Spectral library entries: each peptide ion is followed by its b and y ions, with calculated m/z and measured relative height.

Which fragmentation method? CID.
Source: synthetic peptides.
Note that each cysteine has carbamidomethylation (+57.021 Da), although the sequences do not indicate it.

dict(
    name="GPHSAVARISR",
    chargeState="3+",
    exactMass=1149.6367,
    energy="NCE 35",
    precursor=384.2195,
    ions=[(155.081, 3, "b2"), (175.119, 1, "y1"), (188.121, 1, "y3^2"), (262.151, 1, "y2"), (266.172, 1, "y4^2"), (275.143, 2, "b6^2"), (292.140, 5, "b3"), (301.690, 1, "y5^2"), (351.224, 4, "y6^2"), (375.235, 2, "y3"), (379.172, 1, "b4"), (386.743, 2, "y7^2"), (388.712, 1, "b8^2"), (430.259, 100, "y8^2"), (450.210, 1, "b5"), (488.770, 1, "b10^2"), (498.789, 79, "y9^2"), (531.336, 1, "y4"), (547.315, 1, "y10^2"), (549.278, 1, "b6"), (602.373, 1, "y5"), (620.315, 1, "b7"), (701.442, 1, "y6"), (772.479, 1, "y7"), (859.511, 1, "y8")]
)

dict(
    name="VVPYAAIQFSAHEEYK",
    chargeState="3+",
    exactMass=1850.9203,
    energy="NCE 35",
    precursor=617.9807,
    ions=[(199.144, 6, "b2"), (296.197, 1, "b3"), (310.176, 1, "y2"), (353.164, 1, "y5^2"), (432.198, 1, "y7^2"), (439.219, 1, "y3"), (459.260, 1, "b4"), (505.733, 1, "y8^2"), (530.297, 1, "b5"), (568.261, 1, "y4"), (569.762, 1, "y9^2"), (601.334, 1, "b6"), (626.304, 1, "y10^2"), (697.341, 1, "y12^2"), (705.320, 1, "y5"), (707.362, 1, "b13^2"), (714.419, 1, "b7"), (771.883, 1, "b14^2"), (776.357, 1, "y6"), (827.399, 100, "y14^2"), (842.477, 1, "b8"), (853.415, 1, "b15^2"), (863.389, 1, "y7"), (876.933, 1, "y15^2"), (989.545, 1, "b9"), (1010.458, 1, "y8"), (1322.638, 1, "y11"), (1393.675, 1, "y12")]
)

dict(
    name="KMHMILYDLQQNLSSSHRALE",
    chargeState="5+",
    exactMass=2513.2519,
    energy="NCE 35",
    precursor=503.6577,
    ions=[(133.072, 1, "b3^3"), (148.060, 1, "y1"), (176.752, 1, "b4^3"), (199.104, 1, "b3^2"), (209.119, 1, "y5^3"), (214.447, 1, "b5^3"), (252.142, 1, "b6^3"), (260.143, 1, "b2"), (261.145, 1, "y2"), (264.625, 1, "b4^2"), (267.140, 1, "y7^3"), (296.151, 1, "y8^3"), (306.496, 1, "b7^3"), (313.174, 1, "y5^2"), (321.167, 3, "b5^2"), (332.182, 1, "y3"), (333.845, 2, "y9^3"), (344.838, 2, "b8^3"), (371.860, 3, "y10^3"), (377.709, 5, "b6^2"), (382.533, 14, "b9^3"), (397.202, 2, "b3"), (400.206, 6, "y7^2"), (414.546, 26, "y11^3"), (425.219, 58, "b10^3"), (443.723, 38, "y8^2"), (457.232, 27, "y12^3"), (459.240, 6, "b7^2"), (488.283, 7, "y4"), (494.927, 15, "y13^3"), (516.754, 74, "b8^2"), (528.242, 3, "b4"), (533.269, 1, "y14^3"), (543.614, 9, "b13^3"), (557.286, 71, "y10^2"), (572.625, 6, "b14^3"), (573.296, 74, "b9^2"), (587.624, 2, "y15^3"), (601.636, 2, "b15^3"), (621.315, 100, "y11^2"), (625.318, 6, "y16^3"), (625.342, 6, "y5"), (630.646, 1, "b16^3"), (637.325, 48, "b10^2"), (641.326, 4, "b5"), (676.333, 1, "b17^3"), (685.345, 24, "y12^2"), (701.354, 9, "b11^2"), (706.693, 1, "y18^3"), (712.374, 1, "y6"), (728.366, 1, "b18^3"), (741.887, 2, "y13^2"), (752.046, 1, "b19^3"), (752.379, 1, "y19^3"), (754.410, 1, "b6"), (758.376, 9, "b12^2"), (796.060, 1, "y20^3"), (799.400, 2, "y14^2"), (799.406, 2, "y7"), (814.918, 1, "b13^2"), (858.434, 1, "b14^2"), (886.438, 1, "y8"), (917.474, 1, "b7"), (937.474, 1, "y16^2"), (999.522, 1, "y9"), (1032.500, 1, "b8"), (1145.585, 1, "b9")]
)

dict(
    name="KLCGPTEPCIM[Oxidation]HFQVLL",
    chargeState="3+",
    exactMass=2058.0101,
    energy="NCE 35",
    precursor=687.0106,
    ions=[(230.123, 1, "b4^2"), (242.186, 1, "b2"), (245.186, 5, "y2"), (329.173, 1, "b6^2"), (344.254, 2, "y3"), (393.694, 1, "b7^2"), (402.217, 1, "b3"), (442.221, 1, "b8^2"), (452.241, 1, "y7^2"), (459.238, 1, "b4"), (472.313, 1, "y4"), (522.236, 1, "b9^2"), (556.291, 5, "b5"), (619.381, 1, "y5"), (637.325, 10, "y10^2"), (652.296, 1, "b11^2"), (657.339, 1, "b6"), (720.825, 1, "b12^2"), (752.370, 1, "y12^2"), (756.440, 1, "y6"), (786.381, 3, "b7"), (794.359, 2, "b13^2"), (829.407, 1, "y14^2"), (858.389, 21, "b14^2"), (883.434, 1, "b8"), (903.476, 1, "y7"), (907.923, 100, "b15^2"), (909.423, 12, "y15^2"), (964.465, 53, "b16^2"), (965.965, 9, "y16^2"), (1016.560, 1, "y8"), (1043.465, 1, "b9"), (1156.549, 1, "b10"), (1176.590, 1, "y9"), (1273.643, 1, "y10"), (1440.643, 1, "b12")]
)